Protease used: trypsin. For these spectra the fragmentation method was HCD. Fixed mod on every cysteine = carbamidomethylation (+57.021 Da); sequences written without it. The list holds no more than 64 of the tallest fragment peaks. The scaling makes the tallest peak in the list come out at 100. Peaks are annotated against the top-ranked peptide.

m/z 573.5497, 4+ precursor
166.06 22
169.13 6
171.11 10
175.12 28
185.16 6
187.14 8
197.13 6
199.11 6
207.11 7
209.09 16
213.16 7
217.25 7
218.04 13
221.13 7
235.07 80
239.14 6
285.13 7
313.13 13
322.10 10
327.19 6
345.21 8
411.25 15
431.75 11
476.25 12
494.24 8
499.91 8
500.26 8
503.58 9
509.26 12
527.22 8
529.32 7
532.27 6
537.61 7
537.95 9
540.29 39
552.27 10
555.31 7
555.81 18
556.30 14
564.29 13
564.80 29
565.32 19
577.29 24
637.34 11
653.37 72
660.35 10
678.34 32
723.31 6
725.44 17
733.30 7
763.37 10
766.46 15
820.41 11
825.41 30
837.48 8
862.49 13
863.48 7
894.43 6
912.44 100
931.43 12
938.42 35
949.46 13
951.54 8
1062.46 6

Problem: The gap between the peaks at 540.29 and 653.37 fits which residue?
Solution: The gap comes to 113.08. The residue that fits is leucine or isoleucine (L/I), residue mass 113.08.

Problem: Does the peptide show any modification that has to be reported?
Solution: Yes, formylation on the N-terminus.

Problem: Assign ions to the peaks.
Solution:
175.12,y1
411.25,y3
540.29,y4
653.37,y5
327.19,y5++
766.46,y6
837.48,y7
951.54,y8
660.35,y17+++
166.06,b1
313.13,b2
527.22,b4
763.37,b13++
509.26,b13+++
565.32,y10-H2O++
733.30,b6-H2O
285.13,a2

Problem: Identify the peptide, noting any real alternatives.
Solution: [Formyl]-HFVDSHHQKPVNAIIEHVR, probability 0.85

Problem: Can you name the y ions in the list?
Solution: y1, y3, y4, y5, y6, y7, y8 and y17.